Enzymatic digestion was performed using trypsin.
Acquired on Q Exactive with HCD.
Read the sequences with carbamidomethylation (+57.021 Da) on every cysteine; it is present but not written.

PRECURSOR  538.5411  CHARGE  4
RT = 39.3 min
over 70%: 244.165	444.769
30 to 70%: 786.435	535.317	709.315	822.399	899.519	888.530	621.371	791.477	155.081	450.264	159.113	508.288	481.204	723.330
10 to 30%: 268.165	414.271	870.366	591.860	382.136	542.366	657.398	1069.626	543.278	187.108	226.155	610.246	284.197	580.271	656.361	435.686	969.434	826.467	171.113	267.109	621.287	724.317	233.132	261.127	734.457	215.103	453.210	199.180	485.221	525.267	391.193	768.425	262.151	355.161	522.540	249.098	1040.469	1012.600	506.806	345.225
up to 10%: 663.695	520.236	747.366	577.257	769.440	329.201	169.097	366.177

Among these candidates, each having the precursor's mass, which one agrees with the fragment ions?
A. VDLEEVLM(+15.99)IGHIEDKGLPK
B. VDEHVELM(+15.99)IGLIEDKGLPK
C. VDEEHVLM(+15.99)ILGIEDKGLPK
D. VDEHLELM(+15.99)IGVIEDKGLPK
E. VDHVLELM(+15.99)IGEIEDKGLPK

Option B: VDEHVELM(+15.99)IGLIEDKGLPK. Matching the b and y ions to the spectrum gives 9 for A, 21 for B, 18 for C, 11 for D and 9 for E.

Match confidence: very high
Fragment ions: {"internal-IG": 171.113, "a2": 187.108, "b2": 215.103, "y2-H2O": 226.155, "internal-LM(+15.99)-CO": 233.132, "y2": 244.165, "internal-EH-H2O": 249.098, "internal-LM(+15.99)": 261.127, "internal-EH": 267.109, "internal-GLP": 268.165, "internal-IGL": 284.197, "y6++": 329.201, "b6++": 355.161, "internal-EHV": 366.177, "internal-DEH": 382.136, "y4": 414.271, "y8++": 450.264, "a4": 453.210, "b4": 481.204, "b8++": 485.221, "y9++": 506.806, "prec-CH4SO++++": 522.540, "y10++": 535.317, "y5": 542.366, "b5": 580.271, "y11++": 591.860, "y6": 657.398, "b6": 709.315, "y7-H2O": 768.425, "y7": 786.435, "b7": 822.399, "y8": 899.519, "b8": 969.434, "y9": 1012.600, "y10": 1069.626}
Likely co-fragmented peptide: SVPGIIYGLR [z=2] - y3 345.225, y4 508.288, y5 621.371, y6 734.457, y7 791.477, y8 888.530